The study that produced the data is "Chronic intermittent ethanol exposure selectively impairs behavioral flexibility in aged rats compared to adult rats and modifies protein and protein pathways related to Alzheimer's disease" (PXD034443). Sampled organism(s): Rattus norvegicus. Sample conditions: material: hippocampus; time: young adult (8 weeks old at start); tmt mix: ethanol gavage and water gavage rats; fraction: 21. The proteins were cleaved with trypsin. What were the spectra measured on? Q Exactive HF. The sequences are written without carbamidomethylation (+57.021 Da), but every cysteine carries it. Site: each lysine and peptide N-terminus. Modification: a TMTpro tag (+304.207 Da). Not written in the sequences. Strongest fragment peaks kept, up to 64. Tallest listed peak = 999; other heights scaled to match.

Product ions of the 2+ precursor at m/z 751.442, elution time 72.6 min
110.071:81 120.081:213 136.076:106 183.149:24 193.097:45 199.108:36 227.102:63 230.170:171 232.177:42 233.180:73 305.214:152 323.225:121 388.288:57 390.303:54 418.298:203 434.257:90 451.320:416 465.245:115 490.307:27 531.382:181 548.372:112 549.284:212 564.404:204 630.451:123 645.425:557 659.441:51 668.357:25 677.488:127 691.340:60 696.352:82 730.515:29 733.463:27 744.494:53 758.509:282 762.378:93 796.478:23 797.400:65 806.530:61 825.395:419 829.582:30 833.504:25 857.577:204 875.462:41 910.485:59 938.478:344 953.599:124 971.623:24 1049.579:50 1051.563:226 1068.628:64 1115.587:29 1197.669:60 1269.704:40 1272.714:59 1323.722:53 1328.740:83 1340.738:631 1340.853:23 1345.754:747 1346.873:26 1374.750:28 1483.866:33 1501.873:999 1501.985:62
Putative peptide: EDFEILK (confidence 50%); alternatively EDFEIIK (confidence 50%)
Matched peaks for the leading candidate: 120.081 Imm-F; 305.214 intact tag; 434.257 b1; 451.320 y1; 549.284 b2; 564.404 y2; 668.357 a3; 677.488 y3; 696.352 b3; 797.400 a4; 806.530 y4; 825.395 b4; 910.485 a5; 938.478 b5; 953.599 y5; 1051.563 b6; 1068.628 y6; 1501.873 precursor